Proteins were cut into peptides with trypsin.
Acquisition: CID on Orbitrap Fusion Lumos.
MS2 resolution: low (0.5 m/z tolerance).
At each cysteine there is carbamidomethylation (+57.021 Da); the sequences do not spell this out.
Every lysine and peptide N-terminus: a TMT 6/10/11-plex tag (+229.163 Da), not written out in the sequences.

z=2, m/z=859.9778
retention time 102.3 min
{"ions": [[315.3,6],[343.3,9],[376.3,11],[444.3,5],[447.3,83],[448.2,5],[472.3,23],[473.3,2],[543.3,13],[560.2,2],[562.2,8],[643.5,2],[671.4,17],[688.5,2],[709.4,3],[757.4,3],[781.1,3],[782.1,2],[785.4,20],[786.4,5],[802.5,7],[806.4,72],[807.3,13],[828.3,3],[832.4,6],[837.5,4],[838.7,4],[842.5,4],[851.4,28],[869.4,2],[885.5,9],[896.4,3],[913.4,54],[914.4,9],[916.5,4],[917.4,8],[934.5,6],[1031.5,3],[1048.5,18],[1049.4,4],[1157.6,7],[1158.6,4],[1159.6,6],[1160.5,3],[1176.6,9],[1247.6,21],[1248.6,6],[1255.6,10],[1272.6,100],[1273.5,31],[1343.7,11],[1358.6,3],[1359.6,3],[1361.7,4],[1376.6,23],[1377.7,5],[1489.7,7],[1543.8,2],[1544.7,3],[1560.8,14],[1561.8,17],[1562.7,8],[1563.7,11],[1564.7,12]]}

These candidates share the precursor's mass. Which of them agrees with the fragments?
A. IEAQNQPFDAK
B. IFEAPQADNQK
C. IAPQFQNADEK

A.

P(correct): 99%
Peak assignments: 315.3 a1 | 343.3 b1 | 376.3 y1 | 444.3 a2 | 447.3 y2 | 448.2 y2 M+1 | 472.3 b2 | 473.3 b2 M+1 | 543.3 b3 | 562.2 y3 | 643.5 a4 | 671.4 b4 | 709.4 y4 | 757.4 a5 | 785.4 b5 | 786.4 b5 M+1 | 806.4 y5 | 807.3 y5 M+1 | 885.5 a6 | 896.4 b6-NH3 | 913.4 b6 | 914.4 b6 M+1 | 916.5 y6-H2O | 917.4 y6-NH3 | 934.5 y6 | 1031.5 y7-NH3 | 1048.5 y7 | 1049.4 y7 M+1 | 1157.6 b8 | 1159.6 y8-NH3 | 1160.5 y8-NH3 M+1 | 1176.6 y8 | 1247.6 y9 | 1248.6 y9 M+1 | 1255.6 b9-NH3 | 1272.6 b9 | 1273.5 b9 M+1 | 1343.7 b10 | 1358.6 y10-H2O | 1376.6 y10 | 1377.7 y10 M+1